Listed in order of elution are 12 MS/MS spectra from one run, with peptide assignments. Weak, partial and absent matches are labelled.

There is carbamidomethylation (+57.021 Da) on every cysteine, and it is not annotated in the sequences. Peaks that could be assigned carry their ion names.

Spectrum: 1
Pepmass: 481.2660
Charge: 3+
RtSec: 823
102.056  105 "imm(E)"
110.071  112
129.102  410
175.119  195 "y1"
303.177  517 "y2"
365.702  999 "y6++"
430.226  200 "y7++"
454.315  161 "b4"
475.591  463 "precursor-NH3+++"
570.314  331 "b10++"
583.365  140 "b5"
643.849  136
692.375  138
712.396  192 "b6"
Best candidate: RAILEEARAEQR
Conf.: 90%
Modifications: none; Formula: C59H104N22O20; Monoisotopic mass: 1440.7797 Da; Precursor error: -2.5 ppm; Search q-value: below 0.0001; Protein: 30S ribosomal protein S1 (CCNA_03702, A0A0H3CCW5); Species: Caulobacter vibrioides; Residues the ladder does not order: R1-L4, A7-E10

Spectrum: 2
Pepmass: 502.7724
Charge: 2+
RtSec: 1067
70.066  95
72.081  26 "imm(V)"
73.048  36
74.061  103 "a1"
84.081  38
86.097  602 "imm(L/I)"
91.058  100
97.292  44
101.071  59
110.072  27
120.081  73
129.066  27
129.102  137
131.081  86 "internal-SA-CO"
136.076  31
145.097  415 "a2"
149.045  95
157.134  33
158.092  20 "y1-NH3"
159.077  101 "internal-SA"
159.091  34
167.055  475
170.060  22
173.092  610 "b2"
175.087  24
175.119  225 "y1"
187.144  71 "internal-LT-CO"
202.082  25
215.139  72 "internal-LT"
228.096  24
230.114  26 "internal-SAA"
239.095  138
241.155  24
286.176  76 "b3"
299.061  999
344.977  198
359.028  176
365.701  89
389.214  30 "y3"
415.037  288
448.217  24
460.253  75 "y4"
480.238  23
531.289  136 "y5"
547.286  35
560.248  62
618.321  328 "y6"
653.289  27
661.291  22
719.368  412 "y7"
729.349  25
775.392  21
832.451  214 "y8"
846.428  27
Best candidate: TALTSAAVDR
Conf.: 99%
Modifications: none; Formula: C41H73N13O16; Monoisotopic mass: 1003.5298 Da; Precursor error: +0.4 ppm; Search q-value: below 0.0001; Protein: Signal peptide peptidase A (sppA, A0A0H3C8B4); Species: Caulobacter vibrioides; Residues the ladder does not order: T1-A2, V8-D9

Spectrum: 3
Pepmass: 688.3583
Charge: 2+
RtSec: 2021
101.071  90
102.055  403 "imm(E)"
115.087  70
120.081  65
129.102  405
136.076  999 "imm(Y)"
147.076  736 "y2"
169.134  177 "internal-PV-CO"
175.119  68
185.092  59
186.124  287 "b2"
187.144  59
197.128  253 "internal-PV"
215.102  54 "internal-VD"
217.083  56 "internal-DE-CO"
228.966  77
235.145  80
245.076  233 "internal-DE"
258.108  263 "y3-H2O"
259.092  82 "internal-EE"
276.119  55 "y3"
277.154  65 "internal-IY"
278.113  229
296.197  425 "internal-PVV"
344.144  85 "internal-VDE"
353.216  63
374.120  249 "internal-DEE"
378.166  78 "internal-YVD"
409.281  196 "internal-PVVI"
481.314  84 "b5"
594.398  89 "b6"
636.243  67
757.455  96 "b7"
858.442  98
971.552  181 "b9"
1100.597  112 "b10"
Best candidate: GKPVVIYVDEEGA
Conf.: 99%
Modifications: none; Formula: C62H98N14O21; Monoisotopic mass: 1374.7031 Da; Precursor error: -0.8 ppm; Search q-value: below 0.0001; Protein: Uncharacterized protein (CCNA_00923, A0A0H3C4Y4); Species: Caulobacter vibrioides; Residues the ladder does not order: G1-K2, P3-V5, V8-D9, G12-A13

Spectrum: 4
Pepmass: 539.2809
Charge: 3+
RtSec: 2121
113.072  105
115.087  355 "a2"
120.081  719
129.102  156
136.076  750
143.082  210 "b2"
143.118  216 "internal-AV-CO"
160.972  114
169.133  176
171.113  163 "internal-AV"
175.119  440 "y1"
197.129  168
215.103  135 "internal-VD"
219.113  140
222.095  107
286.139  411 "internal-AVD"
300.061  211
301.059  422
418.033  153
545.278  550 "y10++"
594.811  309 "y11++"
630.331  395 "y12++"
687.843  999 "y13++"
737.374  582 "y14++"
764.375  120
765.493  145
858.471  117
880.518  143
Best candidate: AAVDAVVAMGVADRDR
Conf.: 90%
Modifications: none; Formula: C66H114N22O23S; Monoisotopic mass: 1614.8148 Da; Precursor error: +3.8 ppm; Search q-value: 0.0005; Protein: Aminoacyl peptidase (CCNA_02753, A0A0H3C9W9); Species: Caulobacter vibrioides; Residues the ladder does not order: V7-D15

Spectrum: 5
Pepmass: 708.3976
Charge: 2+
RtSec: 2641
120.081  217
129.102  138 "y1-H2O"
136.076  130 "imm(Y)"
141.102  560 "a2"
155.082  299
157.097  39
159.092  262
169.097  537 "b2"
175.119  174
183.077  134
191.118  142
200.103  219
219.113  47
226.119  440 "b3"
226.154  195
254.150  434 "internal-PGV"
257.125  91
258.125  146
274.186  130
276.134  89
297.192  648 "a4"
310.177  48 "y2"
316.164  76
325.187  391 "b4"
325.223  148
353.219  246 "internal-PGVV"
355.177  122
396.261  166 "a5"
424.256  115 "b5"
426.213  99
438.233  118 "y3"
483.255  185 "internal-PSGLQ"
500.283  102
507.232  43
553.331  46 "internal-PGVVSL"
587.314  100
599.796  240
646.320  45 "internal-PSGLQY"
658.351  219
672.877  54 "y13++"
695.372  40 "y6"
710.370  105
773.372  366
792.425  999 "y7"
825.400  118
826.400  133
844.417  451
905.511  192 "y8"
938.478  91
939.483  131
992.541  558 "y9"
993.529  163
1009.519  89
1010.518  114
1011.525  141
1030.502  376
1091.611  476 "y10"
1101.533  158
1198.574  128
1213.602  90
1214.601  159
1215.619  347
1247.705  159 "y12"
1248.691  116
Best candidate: APGVVSLPSGLQYK
Conf.: 99%
Modifications: none; Formula: C65H106N16O19; Monoisotopic mass: 1414.7820 Da; Precursor error: -1.0 ppm; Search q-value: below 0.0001; Protein: Peptidyl-prolyl cis-trans isomerase (CCNA_02889, A0A0H3CBQ0); Species: Caulobacter vibrioides; Residues the ladder does not order: S9-L11, Y13-K14
Probably mixed in: AFPAWADASPEVR/2 at m/z 708.85, with y1 175.12, b2 219.11, y2 274.19, b3 316.16, y4 500.28, y5 587.31, y6 658.35, y8 844.42, y9 1030.50, y10 1101.53

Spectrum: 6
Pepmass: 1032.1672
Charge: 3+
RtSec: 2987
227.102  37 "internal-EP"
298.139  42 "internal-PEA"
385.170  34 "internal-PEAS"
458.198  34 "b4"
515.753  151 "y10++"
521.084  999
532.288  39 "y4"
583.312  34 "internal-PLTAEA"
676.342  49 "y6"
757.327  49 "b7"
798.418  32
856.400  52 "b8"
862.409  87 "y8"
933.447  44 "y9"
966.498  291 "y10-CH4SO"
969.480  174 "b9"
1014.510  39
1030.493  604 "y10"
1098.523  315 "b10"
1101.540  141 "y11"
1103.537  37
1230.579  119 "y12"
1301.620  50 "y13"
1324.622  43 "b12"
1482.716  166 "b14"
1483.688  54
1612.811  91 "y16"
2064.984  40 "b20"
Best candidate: GERDPMAVIEPEASPLTAEAPAGEGSPM(+15.99)LR
Conf.: 99%
Modifications: oxidation on M28; Formula: C130H212N36O47S2; Monoisotopic mass: 3093.4747 Da; Precursor error: +1.6 ppm; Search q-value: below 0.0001; Protein: DUF4167 domain-containing protein (CCNA_00920, A0A0H3C6N5); Species: Caulobacter vibrioides; Residues the ladder does not order: G1-D4, P5-A7, P11-E12, A13-S14, P15-T17, G23-E24, G25-S26, P27-R30

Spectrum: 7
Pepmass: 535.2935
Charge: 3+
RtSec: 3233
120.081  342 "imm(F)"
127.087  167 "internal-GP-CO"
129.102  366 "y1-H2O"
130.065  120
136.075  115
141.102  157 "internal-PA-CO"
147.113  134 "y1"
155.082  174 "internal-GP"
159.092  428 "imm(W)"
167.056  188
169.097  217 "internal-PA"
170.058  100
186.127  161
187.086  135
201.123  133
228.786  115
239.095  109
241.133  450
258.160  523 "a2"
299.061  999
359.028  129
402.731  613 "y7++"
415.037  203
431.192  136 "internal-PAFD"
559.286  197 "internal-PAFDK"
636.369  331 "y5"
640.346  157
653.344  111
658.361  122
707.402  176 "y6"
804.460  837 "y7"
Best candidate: WVGPFGGVPAFDKVK
Conf.: 90%
Modifications: none; Formula: C79H114N18O18; Monoisotopic mass: 1602.8558 Da; Precursor error: +1.8 ppm; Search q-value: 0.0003; Protein: Peptidyl-dipeptidase DCP (CCNA_03816, A0A0H3CG38); Species: Caulobacter vibrioides; Residues the ladder does not order: W1-V8, F11-V14

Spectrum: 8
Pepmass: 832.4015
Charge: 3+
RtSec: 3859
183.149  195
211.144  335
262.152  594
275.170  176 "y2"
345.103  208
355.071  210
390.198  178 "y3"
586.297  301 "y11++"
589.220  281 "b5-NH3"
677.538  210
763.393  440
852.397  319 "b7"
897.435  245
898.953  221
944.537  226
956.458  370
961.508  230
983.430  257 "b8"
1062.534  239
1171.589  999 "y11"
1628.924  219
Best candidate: QNYEAFVMPLMPGTQEVAVDQK
Conf.: 60%
Alternatives: another sequence or form (40%)

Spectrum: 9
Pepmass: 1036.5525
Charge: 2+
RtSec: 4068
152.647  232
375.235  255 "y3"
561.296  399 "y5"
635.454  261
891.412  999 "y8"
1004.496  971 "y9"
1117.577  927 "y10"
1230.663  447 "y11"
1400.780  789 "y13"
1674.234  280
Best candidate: LDLNSEGLLLLTNDGELSR
Conf.: 90%
Modifications: none; Formula: C88H150N24O33; Monoisotopic mass: 2071.0797 Da; Precursor error: +5.2 ppm; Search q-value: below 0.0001; Protein: Pseudouridine synthase (CCNA_00230, A0A0H3C6A3); Species: Caulobacter vibrioides; Residues the ladder does not order: L1-E6, G7-L8, T12-D14, G15-E16, L17-R19

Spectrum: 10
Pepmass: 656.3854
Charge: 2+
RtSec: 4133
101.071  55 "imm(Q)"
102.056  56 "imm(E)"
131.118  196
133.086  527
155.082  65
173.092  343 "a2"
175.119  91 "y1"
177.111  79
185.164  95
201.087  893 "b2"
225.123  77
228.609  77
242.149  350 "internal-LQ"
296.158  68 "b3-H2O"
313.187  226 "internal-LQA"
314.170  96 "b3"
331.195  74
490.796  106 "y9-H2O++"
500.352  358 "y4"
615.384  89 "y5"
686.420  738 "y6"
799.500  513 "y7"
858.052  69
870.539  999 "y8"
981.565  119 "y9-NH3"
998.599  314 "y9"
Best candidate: AELQAIADVLLR
Conf.: 99%
Modifications: none; Formula: C58H102N16O18; Monoisotopic mass: 1310.7558 Da; Precursor error: +0.3 ppm; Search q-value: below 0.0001; Protein: Aminotransferase (CCNA_01603, A0A0H3C8I0); Species: Caulobacter vibrioides; Residues the ladder does not order: A1-E2, V9-L11

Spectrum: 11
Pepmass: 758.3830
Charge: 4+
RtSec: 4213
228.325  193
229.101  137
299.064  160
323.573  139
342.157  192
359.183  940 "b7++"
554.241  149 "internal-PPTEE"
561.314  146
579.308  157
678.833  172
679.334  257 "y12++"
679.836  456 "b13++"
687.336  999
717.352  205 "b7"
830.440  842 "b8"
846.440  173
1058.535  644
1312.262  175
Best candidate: KGMDTLALPM(+15.99)VANFPAPPTEEASTAIWR
Conf.: 55%
Alternatives: another sequence or form (45%)

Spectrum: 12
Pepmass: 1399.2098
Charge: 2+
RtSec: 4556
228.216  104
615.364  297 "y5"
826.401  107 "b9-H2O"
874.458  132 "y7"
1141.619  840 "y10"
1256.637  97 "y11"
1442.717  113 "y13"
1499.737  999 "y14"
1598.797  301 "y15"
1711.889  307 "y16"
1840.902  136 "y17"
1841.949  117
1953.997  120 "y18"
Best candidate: ALADSGDLTLELVGADDPAVMQPLVMR
Conf.: 90%
Modifications: none; Formula: C120H201N31O41S2; Monoisotopic mass: 2796.4038 Da; Precursor error: +0.5 ppm; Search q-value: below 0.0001; Protein: TraB superfamily protein (CCNA_02312, A0A0H3CA42); Species: Caulobacter vibrioides; Residues the ladder does not order: A1-T9, A15-D16, P18-V20, M21-Q22, P23-R27

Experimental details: Sample species: Caulobacter vibrioides. Sample details: strain: NA1000 derivative; material: cells; extract: anti-FLAG co-immunoprecipitation after formaldehyde crosslinking. The proteins were cleaved with trypsin. How were the spectra acquired? On Q Exactive Plus, using HCD.